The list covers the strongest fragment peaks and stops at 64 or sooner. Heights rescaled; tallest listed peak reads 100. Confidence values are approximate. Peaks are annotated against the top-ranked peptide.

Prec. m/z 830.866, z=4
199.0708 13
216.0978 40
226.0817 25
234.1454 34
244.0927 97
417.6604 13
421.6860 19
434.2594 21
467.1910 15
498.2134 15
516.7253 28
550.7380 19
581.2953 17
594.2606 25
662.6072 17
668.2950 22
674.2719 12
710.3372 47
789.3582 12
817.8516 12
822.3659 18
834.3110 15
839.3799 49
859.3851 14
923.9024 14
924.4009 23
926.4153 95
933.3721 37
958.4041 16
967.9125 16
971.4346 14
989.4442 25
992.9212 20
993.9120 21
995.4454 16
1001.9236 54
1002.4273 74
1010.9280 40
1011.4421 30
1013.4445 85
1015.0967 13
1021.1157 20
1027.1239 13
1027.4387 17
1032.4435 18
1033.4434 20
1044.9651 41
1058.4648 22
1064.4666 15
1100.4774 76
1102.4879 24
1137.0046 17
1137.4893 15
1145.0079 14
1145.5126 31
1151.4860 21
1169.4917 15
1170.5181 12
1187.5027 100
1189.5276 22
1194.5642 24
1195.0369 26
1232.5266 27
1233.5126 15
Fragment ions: [(234.1454, "y(2)+ +SK"), (434.2594, "y(4)+ +SL"), (581.2953, "y(5)+ +M(+15.99)"), (710.3372, "y(6)+ +E"), (839.3799, "y(7)+ +E"), (926.4153, "y(8)+ +S"), (1013.4445, "y(9)+ +S"), (1100.4774, "y(10)+ +S"), (550.7380, "y(10)++"), (1187.5027, "y(11)+ +S"), (594.2606, "y(11)++"), (1044.9651, "y(19)++"), (1145.0079, "y(21)++ +AE"), (1194.5642, "y(22)++ +V"), (244.0927, "b(2)+ +NE"), (674.2719, "b(6)+"), (834.3110, "b(7)+ +C(+57.02)"), (933.3721, "b(8)+ +V"), (1032.4435, "b(9)+ +V"), (1232.5266, "b(11)+ +AE"), (859.3851, "b(15)++"), (923.9024, "b(16)++ +E"), (1010.9280, "b(18)++ +SS"), (822.3659, "y(7)-NH3+"), (995.4454, "y(9)-H2O+"), (498.2134, "y(9)-H2O++"), (1169.4917, "y(11)-H2O+"), (226.0817, "b(2)-H2O+"), (958.4041, "b(17)-H2O++"), (1001.9236, "b(18)-H2O++"), (1002.4273, "b(18)-NH3++"), (1058.4648, "b(19)-H2O++"), (1102.4879, "b(20)-NH3++"), (1145.5126, "b(21)-H2O++"), (1189.5276, "b(22)-NH3++"), (216.0978, "a(2)+"), (924.4009, "b(16)++ isotope"), (1033.4434, "b(9)+ isotope")]
Peptide call: NESTQNC(+57.02)VVAEPEKMESSISSSSEEM(+15.99)SLSK - near certain, 99%
Formula: C131H218N36O58S3
Explained intensity: 74%
Source protein: Alpha-S1-casein (CSN1S1, P47710)
Residues: 69-98
Protein's organism: Homo sapiens

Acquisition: The sample is from Homo sapiens. The protein sample was treated with trypsin for digestion. Fragmentation = HCD.